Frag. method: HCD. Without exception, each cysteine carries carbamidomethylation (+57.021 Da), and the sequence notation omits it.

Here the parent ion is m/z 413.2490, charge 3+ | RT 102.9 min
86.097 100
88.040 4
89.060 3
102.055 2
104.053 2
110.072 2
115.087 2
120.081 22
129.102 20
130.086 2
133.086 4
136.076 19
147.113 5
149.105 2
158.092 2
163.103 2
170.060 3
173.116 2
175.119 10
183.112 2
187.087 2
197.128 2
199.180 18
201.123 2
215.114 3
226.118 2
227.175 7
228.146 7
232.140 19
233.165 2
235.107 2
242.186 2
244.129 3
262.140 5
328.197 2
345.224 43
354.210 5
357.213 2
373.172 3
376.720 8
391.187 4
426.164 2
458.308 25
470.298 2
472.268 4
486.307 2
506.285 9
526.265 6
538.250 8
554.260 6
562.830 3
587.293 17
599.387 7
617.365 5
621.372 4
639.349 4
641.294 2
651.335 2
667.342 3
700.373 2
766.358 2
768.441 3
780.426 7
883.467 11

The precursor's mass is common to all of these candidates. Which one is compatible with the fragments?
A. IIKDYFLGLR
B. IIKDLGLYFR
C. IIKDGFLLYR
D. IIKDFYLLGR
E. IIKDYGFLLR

Select D (IIKDFYLLGR). Matched b and y ions: 11 for A, 7 for B, 7 for C, 14 for D and 7 for E.

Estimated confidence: secure
What each peak is: 86.097 = Imm-L/I, 88.040 = Imm-D, 120.081 = Imm-F, 136.076 = Imm-Y, 158.092 = y1-NH3, 173.116 = y3++, 175.119 = y1, 199.180 = a2, 215.114 = y2-NH3, 227.175 = b2, 232.140 = y2, 242.186 = internal IK, 244.129 = internal KD, 328.197 = y3-NH3, 345.224 = y3, 357.213 = internal IKD, 426.164 = internal DFY, 458.308 = y4, 470.298 = b4, 506.285 = y8++, 554.260 = internal KDFY, 562.830 = y9++, 617.365 = b5, 621.372 = y5, 768.441 = y6, 780.426 = b6, 883.467 = y7